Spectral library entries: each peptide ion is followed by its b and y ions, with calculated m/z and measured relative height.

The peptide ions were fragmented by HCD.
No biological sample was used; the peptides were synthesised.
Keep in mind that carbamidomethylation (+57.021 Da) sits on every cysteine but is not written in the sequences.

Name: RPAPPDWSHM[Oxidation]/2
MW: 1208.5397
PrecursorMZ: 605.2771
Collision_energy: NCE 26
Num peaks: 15
166.0532 68 y1
254.1611 18 b2
303.1122 53 y2
325.1983 22 b3
390.1442 19 y3
422.2510 5 b4
522.7542 100 b9++
576.2235 51 y4
634.3307 86 b6
820.4100 28 b7
885.3560 27 y7
907.4421 95 b8
956.3931 13 y8
1044.5010 35 b9
1053.4458 10 y9

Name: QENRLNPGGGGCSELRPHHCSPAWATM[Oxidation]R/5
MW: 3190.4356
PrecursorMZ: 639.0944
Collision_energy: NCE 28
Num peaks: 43
175.1190 17 y1
212.1047 14 y3++
258.1085 6 b2
264.6299 4 b4++
322.1544 3 y2
340.6629 9 y5++
378.1934 19 b6++
423.2020 20 y3
424.7078 52 y7++
455.2305 5 b8++
468.2238 5 y8++
494.2391 45 y4
528.2525 11 b4
548.2391 7 y9++
579.2805 14 y14+++
616.7686 39 y10++
620.7780 4 b12++
641.3365 30 b5
651.3053 8 y16+++
680.3185 57 y5
699.6646 5 b19+++
704.6489 6 y17+++
723.6560 11 y18+++
733.8245 8 y12++
742.6631 14 y19+++
751.3556 20 y6
755.3795 73 b6
761.6703 46 y20+++
780.6775 75 y21+++
782.0188 21 b21+++
811.8750 6 y13++
813.0284 100 y22+++
814.3697 20 b22+++
838.0488 15 b23+++
848.4083 62 y7
868.4171 12 y14++
909.4537 5 b8
932.9383 4 y15++
935.4404 31 y8
976.4543 6 y16++
980.4637 8 b18++
1095.4711 14 y9
1170.5126 6 y21++

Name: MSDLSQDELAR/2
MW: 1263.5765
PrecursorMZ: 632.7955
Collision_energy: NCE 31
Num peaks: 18
175.1190 9 y1
219.0798 14 b2
246.1561 6 y2
334.1067 54 b3
359.2401 7 y3
366.1878 1 y6++
409.7038 1 y7++
447.1908 3 b4
466.2458 1 y8++
488.2827 14 y4
534.2228 2 b5
567.2753 1 y10++
603.3097 23 y5
731.3682 28 y6
818.4003 100 y7
931.4843 28 y8
1046.5112 35 y9
1133.5433 33 y10

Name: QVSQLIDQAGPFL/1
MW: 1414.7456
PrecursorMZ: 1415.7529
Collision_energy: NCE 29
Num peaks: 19
228.1343 18 b2
279.1703 8 y2
315.1663 23 b3
376.2231 70 y3
433.2445 66 y4
443.2249 37 b4
504.2816 30 y5
556.3090 100 b5
632.3402 25 y6
669.3930 63 b6
747.3672 25 y7
784.4199 58 b7
860.4512 19 y8
912.4785 52 b8
973.5353 12 y9
983.5156 70 b9
1040.5371 47 b10
1188.6259 8 y11
1284.6583 12 b12

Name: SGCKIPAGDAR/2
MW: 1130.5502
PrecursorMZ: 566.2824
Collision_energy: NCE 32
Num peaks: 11
175.1190 4 y1
246.1561 39 y2
305.0914 25 b3
386.1945 2 b8++
433.1864 14 b4
494.2556 2 y9++
546.2704 38 b5
586.2944 100 y6
699.3784 25 y7
827.4734 7 y8
886.4088 6 b9

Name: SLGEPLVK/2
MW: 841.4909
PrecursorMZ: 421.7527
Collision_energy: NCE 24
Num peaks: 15
147.1128 2 y1
201.1234 23 b2
228.6627 1 y4++
246.1812 3 y2
258.1448 2 b3
359.2653 1 y3
378.2367 5 y7++
387.1874 1 b4
456.3181 18 y4
484.2402 1 b5
585.3607 2 y5
597.3243 1 b6
642.3821 100 y6
696.3926 1 b7
755.4662 2 y7

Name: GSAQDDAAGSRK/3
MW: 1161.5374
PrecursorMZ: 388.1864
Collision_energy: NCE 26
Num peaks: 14
145.0608 19 b2
147.1128 34 y1
224.1373 2 y4++
259.6559 8 y5++
295.1745 11 y6++
352.6879 6 y7++
410.2014 40 y8++
447.2674 33 y4
474.2307 64 y9++
509.7492 100 y10++
518.3045 20 y5
589.3416 8 y6
704.3686 8 y7
819.3955 21 y8

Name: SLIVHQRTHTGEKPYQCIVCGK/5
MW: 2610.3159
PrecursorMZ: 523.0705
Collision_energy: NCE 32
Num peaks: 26
147.1128 31 y1
201.1234 82 b2
204.1343 44 y2
232.1203 3 y4++
314.2074 9 b3
358.2052 3 b9+++
364.1649 100 y3
368.6777 4 y6++
463.2333 92 y4
536.8041 6 b9++
562.7650 17 y9++
583.3128 6 b15+++
593.2835 9 y15+++
626.8125 10 y10++
645.3172 16 y16+++
679.3425 10 b17+++
680.3600 10 b12++
688.0034 39 y17+++
719.8445 10 y12++
733.6897 81 y18+++
736.3480 39 y6
766.7125 17 y19+++
770.3683 18 y13++
864.4066 9 y7
1027.4700 6 y8
1124.5227 14 y9

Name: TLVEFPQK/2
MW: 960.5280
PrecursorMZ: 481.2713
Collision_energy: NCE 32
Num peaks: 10
147.1128 3 y1
215.1390 50 b2
275.1714 5 y2
314.2074 4 b3
372.2242 100 y3
374.2054 1 y6++
519.2925 43 y4
648.3351 29 y5
747.4036 85 y6
860.4876 4 y7